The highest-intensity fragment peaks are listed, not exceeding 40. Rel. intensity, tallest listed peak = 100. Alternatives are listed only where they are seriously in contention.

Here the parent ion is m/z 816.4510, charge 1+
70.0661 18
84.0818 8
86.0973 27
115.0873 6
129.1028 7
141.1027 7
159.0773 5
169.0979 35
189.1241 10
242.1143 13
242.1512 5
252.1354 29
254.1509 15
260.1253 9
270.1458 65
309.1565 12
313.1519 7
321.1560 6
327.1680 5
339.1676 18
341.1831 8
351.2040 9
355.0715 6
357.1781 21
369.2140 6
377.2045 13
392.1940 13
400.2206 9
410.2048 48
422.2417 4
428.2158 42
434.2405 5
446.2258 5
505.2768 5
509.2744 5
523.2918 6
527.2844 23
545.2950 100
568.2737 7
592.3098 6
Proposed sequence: ASIPATSAV - 98%
PTMs: none; Formula: C35H61N9O13; Calculated mass: 815.4389 Da; Error: +5.9 ppm; Explained intensity: 62%; Backbone bonds with an ion: 5 of 8; Order not shown by the fragments: A1-S2, T6-S7, A8-V9
Fragment annotation:
70.0661 18 immonium P
84.0818 8 ?
86.0973 27 immonium L/I
115.0873 6 ?
129.1028 7 ?
141.1027 7 ?
159.0773 5 b2
169.0979 35 ?
189.1241 10 y2
242.1143 13 int(ATS-H2O)
242.1512 5 ?
252.1354 29 int(PAT-H2O)
254.1509 15 ?
260.1253 9 int(ATS)
270.1458 65 int(PAT)
309.1565 12 ?
313.1519 7 ?
321.1560 6 ?
327.1680 5 ?
339.1676 18 ?
341.1831 8 ?
351.2040 9 b4-H2O
355.0715 6 ?
357.1781 21 int(PATS)
369.2140 6 b4
377.2045 13 y4
392.1940 13 ?
400.2206 9 ?
410.2048 48 ?
422.2417 4 b5-H2O
428.2158 42 int(PATSA)
434.2405 5 ?
446.2258 5 ?
505.2768 5 ?
509.2744 5 ?
523.2918 6 b6-H2O
527.2844 23 y6-H2O
545.2950 100 y6
568.2737 7 ?
592.3098 6 ?

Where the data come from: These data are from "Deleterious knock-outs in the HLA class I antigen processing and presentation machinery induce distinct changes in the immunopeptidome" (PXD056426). The sample material stems from Homo sapiens. Sample details: strain: HAP1; material: cultured cells; extract: HLA class I immunopeptides (W6/32 immunoprecipitation). The analysis was done without digesting the sample with a protease. Tandem mass spectra were obtained on Q Exactive HF by means of HCD fragmentation.